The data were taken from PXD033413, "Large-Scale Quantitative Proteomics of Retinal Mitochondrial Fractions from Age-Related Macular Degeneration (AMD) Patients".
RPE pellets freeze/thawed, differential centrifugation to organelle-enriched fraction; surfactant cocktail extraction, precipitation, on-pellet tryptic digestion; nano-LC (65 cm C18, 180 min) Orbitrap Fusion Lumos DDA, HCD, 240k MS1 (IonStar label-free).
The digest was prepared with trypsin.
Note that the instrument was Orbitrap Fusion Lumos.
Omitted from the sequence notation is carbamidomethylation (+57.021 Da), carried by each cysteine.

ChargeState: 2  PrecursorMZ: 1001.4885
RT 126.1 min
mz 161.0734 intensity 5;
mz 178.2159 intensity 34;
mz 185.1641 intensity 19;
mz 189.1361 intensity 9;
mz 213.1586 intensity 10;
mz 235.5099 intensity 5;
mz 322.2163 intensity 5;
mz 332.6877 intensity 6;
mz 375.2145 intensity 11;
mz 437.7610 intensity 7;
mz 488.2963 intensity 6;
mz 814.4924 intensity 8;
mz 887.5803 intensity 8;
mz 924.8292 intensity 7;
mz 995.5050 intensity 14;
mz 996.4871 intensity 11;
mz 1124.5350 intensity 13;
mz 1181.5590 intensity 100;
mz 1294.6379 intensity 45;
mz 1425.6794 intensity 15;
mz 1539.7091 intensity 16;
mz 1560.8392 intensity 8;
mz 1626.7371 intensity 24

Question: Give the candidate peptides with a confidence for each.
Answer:
1) VLYSNMLGEENTYLWR[Methyl] (fairly high)

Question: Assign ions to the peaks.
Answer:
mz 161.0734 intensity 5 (none);
mz 178.2159 intensity 34 (none);
mz 185.1641 intensity 19 (a2);
mz 189.1361 intensity 9 (y1);
mz 213.1586 intensity 10 (b2);
mz 235.5099 intensity 5 (none);
mz 322.2163 intensity 5 (none);
mz 332.6877 intensity 6 (none);
mz 375.2145 intensity 11 (y2);
mz 437.7610 intensity 7 (none);
mz 488.2963 intensity 6 (y3);
mz 814.4924 intensity 8 (none);
mz 887.5803 intensity 8 (none);
mz 924.8292 intensity 7 (none);
mz 995.5050 intensity 14 (y7);
mz 996.4871 intensity 11 (none);
mz 1124.5350 intensity 13 (y8);
mz 1181.5590 intensity 100 (y9);
mz 1294.6379 intensity 45 (y10);
mz 1425.6794 intensity 15 (y11);
mz 1539.7091 intensity 16 (y12);
mz 1560.8392 intensity 8 (none);
mz 1626.7371 intensity 24 (y13)

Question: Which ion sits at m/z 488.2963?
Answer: m/z 488.2963 represents y3, namely the last 3 residues (LWR), charge 1+.

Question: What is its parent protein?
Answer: Solute carrier family 25 member 3 (SLC25A3, Q00325), residues 146 to 161.